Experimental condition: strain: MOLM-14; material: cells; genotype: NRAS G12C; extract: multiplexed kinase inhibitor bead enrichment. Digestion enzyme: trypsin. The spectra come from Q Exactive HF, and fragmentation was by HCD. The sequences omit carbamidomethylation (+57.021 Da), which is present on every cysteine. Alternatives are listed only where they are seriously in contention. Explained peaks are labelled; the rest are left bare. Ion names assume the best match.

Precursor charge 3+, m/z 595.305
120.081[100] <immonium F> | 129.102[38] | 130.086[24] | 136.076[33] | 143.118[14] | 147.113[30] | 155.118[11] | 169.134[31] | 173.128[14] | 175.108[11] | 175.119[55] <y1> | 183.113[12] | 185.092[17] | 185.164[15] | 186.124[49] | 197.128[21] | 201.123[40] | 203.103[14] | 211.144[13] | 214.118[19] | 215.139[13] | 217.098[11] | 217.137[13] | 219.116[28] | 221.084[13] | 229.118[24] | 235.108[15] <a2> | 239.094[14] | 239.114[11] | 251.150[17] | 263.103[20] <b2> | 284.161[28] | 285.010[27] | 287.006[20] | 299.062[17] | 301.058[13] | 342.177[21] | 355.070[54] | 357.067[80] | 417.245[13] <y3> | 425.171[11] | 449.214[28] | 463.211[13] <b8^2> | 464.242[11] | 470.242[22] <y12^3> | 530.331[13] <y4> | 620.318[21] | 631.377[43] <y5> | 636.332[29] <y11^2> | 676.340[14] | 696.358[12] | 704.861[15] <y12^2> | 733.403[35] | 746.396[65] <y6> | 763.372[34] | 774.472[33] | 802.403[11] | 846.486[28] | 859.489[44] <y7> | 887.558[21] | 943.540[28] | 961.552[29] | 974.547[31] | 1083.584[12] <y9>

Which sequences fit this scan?
FDLHTSSHLDTLLER (prob. 99%)
Further peaks fit a co-eluting peptide: NVQILNMVTR, charge 2, m/z 594.33; its peaks: b2 at 214.118; b3 at 342.177; y5 at 620.318; y6 at 733.403; y7 at 846.486; y8 at 974.547